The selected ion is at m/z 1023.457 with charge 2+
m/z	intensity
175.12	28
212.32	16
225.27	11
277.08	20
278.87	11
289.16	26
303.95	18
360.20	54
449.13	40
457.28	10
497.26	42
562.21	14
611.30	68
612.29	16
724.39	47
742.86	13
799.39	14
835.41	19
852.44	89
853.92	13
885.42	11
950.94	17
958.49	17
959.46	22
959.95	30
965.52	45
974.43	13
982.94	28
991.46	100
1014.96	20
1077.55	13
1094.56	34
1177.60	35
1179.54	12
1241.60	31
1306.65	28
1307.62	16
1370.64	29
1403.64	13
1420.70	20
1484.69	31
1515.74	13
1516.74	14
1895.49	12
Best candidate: M[Oxidation]EGDLNEM[Oxidation]EIQLNHANR, probability 99%
Modified residues: oxidation on M1 and oxidation on M8 | Molecular formula: C81H132N26O32S2 | Calculated monoisotopic mass: 2044.8942 Da | Explained intensity: 76% | Cleavages seen: 14 of 16 | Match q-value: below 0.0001 | Precursor neutral mass: 2044.899 Da | Order not shown by the fragments: M1-E2, G3-D4
Marked peaks:
m/z 175.12: y1
m/z 277.08: b2
m/z 289.16: y2
m/z 360.20: y3
m/z 449.13: b4
m/z 497.26: y4
m/z 562.21: b5
m/z 611.30: y5
m/z 612.29: y10-H2O^2
m/z 724.39: y6
m/z 742.86: y12^2
m/z 799.39: y13^2
m/z 835.41: y7-NH3
m/z 852.44: y7
m/z 885.42: y15^2
m/z 965.52: y8
m/z 991.46: prec-CH4SO^2
m/z 1014.96: prec-NH3^2
m/z 1077.55: y9-NH3
m/z 1094.56: y9
m/z 1177.60: y10-CH4SO
m/z 1241.60: y10
m/z 1306.65: y11-CH4SO
m/z 1370.64: y11
m/z 1420.70: y12-CH4SO
m/z 1484.69: y12

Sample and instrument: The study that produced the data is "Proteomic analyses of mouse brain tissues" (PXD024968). The sample material stems from Mus musculus. Digestion of the proteins employed trypsin. The fragmentation method was HCD, and the measurements were made on Q Exactive HF.